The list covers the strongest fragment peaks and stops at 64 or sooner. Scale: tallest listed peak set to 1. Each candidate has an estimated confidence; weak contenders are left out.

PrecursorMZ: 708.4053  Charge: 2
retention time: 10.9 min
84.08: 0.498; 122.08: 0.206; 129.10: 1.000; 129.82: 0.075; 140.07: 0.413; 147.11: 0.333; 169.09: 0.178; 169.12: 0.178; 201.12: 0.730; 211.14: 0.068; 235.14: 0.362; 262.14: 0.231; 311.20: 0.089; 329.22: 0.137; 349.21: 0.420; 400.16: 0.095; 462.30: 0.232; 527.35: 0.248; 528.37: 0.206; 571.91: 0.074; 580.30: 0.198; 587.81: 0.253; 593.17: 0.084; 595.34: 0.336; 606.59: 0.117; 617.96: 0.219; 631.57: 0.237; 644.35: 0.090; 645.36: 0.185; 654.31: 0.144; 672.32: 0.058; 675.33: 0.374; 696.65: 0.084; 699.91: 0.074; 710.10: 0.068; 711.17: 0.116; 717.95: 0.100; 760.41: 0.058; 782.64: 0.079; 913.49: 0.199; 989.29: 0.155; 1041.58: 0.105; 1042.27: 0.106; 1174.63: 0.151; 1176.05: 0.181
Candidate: KLSVVEQEKIDK (confidence 70%) or KISVVEQEKIDK (confidence 25%)
Neutral mass: 1414.796 Da
Labelled peaks for the first candidate: imm K-NH3 = 84.08, y1-H2O = 129.10, y1 = 147.11, y2 = 262.14, b3-H2O = 311.20, b3 = 329.22, b5 = 527.35, y10²⁺ = 587.81, y11²⁺ = 644.35, y6 = 760.41, b8 = 913.49, b9 = 1041.58, y10 = 1174.63

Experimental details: The sample was taken from Equus caballus. Conditions of this sample: material: spermatozoa; method: reversed-phase UHPLC, positive ESI, Q-TOF, auto MS/MS, label-free. Proteolytic enzyme: trypsin. The fragments were produced by CID.